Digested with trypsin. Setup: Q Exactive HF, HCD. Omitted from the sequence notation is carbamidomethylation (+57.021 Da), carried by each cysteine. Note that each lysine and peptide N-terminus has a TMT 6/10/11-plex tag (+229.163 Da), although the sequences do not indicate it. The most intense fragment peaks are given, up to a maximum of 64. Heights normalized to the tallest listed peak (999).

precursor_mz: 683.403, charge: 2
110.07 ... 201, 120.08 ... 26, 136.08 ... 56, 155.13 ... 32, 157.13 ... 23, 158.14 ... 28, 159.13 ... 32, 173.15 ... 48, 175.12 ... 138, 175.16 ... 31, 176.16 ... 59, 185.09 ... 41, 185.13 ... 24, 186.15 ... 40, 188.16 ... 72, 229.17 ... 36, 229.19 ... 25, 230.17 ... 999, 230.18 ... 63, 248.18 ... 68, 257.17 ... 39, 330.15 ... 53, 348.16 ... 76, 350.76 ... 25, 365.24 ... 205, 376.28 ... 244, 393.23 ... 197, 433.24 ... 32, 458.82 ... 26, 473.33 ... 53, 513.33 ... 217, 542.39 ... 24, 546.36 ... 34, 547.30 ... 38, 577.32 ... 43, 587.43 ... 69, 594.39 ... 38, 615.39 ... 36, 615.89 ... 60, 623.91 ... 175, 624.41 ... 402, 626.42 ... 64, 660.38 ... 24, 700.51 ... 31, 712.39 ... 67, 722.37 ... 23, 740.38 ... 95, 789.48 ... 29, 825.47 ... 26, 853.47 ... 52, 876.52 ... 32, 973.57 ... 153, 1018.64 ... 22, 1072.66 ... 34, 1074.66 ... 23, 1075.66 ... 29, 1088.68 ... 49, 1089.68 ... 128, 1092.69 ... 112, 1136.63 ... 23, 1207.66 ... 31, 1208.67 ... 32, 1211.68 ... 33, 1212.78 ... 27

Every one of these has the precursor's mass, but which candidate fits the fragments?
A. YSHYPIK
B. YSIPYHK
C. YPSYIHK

The peptide is YPSYIHK (C). The b and y ion matches total 3 for A, 5 for B and 10 for C.

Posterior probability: 99%
Fragment ions:
| m/z | ion |
|---|---|
| 110.07 | immonium H |
| 136.08 | immonium Y |
| 230.17 | whole tag |
| 330.15 | int. PSY-H2O |
| 348.16 | int. PSY |
| 365.24 | a1 |
| 376.28 | y1 |
| 393.23 | b1 |
| 513.33 | y2 |
| 577.32 | b3 |
| 626.42 | y3 |
| 712.39 | a4 |
| 722.37 | b4-H2O |
| 740.38 | b4 |
| 789.48 | y4 |
| 825.47 | a5 |
| 853.47 | b5 |
| 876.52 | y5 |
| 973.57 | y6 |